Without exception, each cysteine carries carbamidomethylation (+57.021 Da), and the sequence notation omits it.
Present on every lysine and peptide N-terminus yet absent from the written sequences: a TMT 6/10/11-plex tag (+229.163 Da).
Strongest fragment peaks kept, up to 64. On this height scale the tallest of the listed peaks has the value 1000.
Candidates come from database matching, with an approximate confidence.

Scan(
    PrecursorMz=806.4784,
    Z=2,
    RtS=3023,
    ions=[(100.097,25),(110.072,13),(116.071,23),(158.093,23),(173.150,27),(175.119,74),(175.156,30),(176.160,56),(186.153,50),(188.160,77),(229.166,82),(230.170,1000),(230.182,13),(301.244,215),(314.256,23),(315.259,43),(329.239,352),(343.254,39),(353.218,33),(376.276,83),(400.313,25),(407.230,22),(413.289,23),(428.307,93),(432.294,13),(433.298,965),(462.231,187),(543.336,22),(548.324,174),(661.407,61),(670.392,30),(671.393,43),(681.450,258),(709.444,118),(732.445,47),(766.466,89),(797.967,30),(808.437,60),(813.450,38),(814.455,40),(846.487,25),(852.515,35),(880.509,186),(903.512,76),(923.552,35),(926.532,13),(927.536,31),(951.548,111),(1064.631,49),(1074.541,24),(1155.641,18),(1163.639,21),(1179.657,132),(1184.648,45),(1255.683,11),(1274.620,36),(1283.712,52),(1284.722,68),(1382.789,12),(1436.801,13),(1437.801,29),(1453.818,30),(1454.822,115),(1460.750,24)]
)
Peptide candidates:
- VVD(-18.01)ALGNAIDGK, uncertain
Neutral mass: 1610.942 Da
Fragment assignments: 230.17: whole tag; 301.24: a1; 329.24: b1; 376.28: y1; 400.31: a2; 428.31: b2; 433.30: y2; 548.32: y3; 661.41: y4; 681.45: a5; 709.44: b5; 732.45: y5; 766.47: b6; 797.97: prec-NH3^2; 846.49: y6; 852.52: a7; 880.51: b7; 903.51: y7; 923.55: a8; 951.55: b8; 1064.63: b9; 1179.66: b10; 1184.65: y10; 1283.71: y11; 1284.72: y11+i

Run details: The origin of the sample is Mus musculus. Experimental condition: strain: C57BL/6 background; material: tibialis anterior muscle; health: mixed: healthy and Duchenne muscular dystrophy models; time: 16 weeks of age; multiplexed genotypes: wild type, mdx, mdx52 (3 mice each); fraction: IEF fraction 24. The proteins had been digested by trypsin. How were the spectra acquired? On Q Exactive, using HCD.